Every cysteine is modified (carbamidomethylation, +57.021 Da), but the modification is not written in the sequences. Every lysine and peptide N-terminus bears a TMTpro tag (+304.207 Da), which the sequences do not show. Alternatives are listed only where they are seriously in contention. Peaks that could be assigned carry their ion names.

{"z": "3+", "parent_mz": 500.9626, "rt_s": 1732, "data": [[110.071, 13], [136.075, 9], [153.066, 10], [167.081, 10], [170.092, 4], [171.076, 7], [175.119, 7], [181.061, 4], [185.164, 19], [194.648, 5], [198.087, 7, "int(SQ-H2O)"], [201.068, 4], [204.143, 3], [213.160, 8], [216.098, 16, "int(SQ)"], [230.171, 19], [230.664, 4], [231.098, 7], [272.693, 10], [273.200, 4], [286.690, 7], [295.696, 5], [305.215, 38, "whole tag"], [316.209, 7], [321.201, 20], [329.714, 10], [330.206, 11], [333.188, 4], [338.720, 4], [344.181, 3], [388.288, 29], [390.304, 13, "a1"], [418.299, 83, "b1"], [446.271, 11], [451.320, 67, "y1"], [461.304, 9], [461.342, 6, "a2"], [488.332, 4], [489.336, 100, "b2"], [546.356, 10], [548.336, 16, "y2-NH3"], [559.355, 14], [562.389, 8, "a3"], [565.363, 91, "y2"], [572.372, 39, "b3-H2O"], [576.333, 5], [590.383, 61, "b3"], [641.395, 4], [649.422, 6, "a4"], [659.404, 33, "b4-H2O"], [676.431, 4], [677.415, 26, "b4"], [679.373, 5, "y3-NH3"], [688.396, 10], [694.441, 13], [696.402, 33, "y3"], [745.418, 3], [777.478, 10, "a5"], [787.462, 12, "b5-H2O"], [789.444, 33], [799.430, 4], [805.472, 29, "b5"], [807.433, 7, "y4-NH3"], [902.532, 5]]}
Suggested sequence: LATSQMNK - 99%
Formula: C52[13C]14H115N13[15N]4O19S
Bond coverage: 7 of 7
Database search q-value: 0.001
Protein: Autophagy-related protein 2 homolog B (ATG2B, Q96BY7)
Precursor neutral mass: 1499.866 Da
Order not fixed by the main ion series: none

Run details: The specimen is from Homo sapiens. Conditions of this sample: material: cells. Digestion of the proteins employed trypsin. These are HCD spectra.